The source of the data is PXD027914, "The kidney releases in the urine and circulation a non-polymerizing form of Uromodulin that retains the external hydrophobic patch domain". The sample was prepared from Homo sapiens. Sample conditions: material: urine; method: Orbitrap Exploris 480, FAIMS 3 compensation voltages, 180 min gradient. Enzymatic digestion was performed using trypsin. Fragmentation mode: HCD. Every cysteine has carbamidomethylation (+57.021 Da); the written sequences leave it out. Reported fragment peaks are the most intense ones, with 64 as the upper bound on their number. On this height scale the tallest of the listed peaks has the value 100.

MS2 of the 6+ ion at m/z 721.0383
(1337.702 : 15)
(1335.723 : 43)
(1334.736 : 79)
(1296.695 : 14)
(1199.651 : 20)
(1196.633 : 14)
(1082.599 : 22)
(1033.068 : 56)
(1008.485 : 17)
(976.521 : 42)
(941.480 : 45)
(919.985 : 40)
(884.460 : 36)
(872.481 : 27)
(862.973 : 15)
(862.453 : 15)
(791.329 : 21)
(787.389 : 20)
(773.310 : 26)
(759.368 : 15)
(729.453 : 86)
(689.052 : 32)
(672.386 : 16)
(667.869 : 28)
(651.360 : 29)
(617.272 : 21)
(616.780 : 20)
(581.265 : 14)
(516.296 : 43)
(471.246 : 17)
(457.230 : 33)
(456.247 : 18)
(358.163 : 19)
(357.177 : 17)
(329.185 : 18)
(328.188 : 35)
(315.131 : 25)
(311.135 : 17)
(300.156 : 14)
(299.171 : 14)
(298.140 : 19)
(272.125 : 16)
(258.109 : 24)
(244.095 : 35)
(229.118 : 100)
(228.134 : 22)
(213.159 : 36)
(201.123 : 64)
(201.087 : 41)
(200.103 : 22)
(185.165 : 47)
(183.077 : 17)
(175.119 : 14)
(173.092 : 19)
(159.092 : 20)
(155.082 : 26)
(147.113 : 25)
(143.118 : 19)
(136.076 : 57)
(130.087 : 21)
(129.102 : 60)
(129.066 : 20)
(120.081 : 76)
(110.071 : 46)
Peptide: VEVECSSLQEAVQAAEAGADLVLLDNFKPEELHPTATVLK, 0.90
PTMs: only the fixed ones
Chemical formula: C189H306N48O65S
Monoisotopic mass: 4320.1835 Da
Precursor error: +0.6 ppm
Share of listed intensity explained: 72%
Bonds covered: 12 of 39
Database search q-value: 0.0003
Source protein: Nicotinate-nucleotide pyrophosphorylase [carboxylating] (QPRT, Q15274)
Residues: 198-237
Taxon: Homo sapiens
Neutral mass: 4320.186 Da
Order not shown by the fragments: V1-E2, L8-L21, D25-K28, P29-H33, P34-L39
Marked peaks:
110.071 → imm(H)
120.081 → imm(F)
129.066 → int. AG
129.102 → y1-H2O
130.087 → y1-NH3
147.113 → y1
155.082 → int. TA-H2O
173.092 → int. TA
183.077 → int. EA-H2O
185.165 → int. LV-CO
200.103 → int. QA
201.087 → int. EA
201.123 → a2
213.159 → int. LV
228.134 → int. VQ
229.118 → b2
244.095 → int. GAD
258.109 → int. QE
272.125 → int. AAE
299.171 → int. AVQ
300.156 → int. EAV
315.131 → int. AGAD
328.188 → b3
329.185 → int. SLQ
357.177 → int. GADL
358.163 → int. EVE
456.247 → int. LLDN
457.230 → b4
617.272 → b5
651.360 → y17^3
667.869 → y12^2
689.052 → y18^3
729.453 → y7
773.310 → b7-H2O
791.329 → b7
919.985 → y16^2
976.521 → y17^2
1033.068 → y18^2
1082.599 → y19^2
1334.736 → y12